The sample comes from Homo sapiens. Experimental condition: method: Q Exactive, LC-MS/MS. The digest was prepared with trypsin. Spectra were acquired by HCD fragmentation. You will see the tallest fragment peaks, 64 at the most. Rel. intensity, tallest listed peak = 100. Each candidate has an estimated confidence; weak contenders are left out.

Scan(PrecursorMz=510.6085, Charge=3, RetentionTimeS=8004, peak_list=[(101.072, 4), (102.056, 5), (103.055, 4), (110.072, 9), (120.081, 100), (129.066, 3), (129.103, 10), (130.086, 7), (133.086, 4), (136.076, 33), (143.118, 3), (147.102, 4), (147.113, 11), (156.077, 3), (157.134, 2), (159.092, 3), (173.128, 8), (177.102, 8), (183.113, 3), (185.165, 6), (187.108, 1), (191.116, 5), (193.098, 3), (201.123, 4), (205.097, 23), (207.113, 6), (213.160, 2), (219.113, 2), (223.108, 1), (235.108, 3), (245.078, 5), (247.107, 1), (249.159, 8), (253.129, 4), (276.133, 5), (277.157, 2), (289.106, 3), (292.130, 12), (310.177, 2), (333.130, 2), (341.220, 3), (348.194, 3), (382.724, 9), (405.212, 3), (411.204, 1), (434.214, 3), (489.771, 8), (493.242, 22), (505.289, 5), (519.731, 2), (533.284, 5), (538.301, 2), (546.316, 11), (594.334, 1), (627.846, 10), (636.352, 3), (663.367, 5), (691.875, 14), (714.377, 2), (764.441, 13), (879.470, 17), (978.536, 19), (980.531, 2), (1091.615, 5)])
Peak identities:
  147.113 y(1) +K
  310.177 y(2) +Y
  594.334 y(4) +RQ
  764.441 y(6) +GL
  382.724 y(6)++
  879.470 y(7) +D
  978.536 y(8) +V
  489.771 y(8)++
  1091.615 y(9) +I
  546.316 y(9)++
  627.846 y(10)++ +Y
  663.367 y(11)++ +A
  691.875 y(12)++ +G
  205.097 b(2) +FG
  276.133 b(3) +A
  129.103 y(1)-H2O
  130.086 y(1)-NH3
  177.102 a(2)
  129.066 GA internal
  185.165 IV-CO internal
  207.113 AY-CO internal
  213.160 IV internal
  235.108 AY internal
  249.159 YI-CO internal
  277.157 YI internal
  292.130 QY internal
  348.194 AYI internal
  405.212 GAYI internal
  101.072 imm(Q)
  120.081 imm(F)
  136.076 imm(Y)
Ranked matches:
- FGAYIVDGLRQYK (0.99)
Modified residues: none
Precursor error: -0.1 ppm
Protein's organism: Homo sapiens
Neutral mass: 1528.804 Da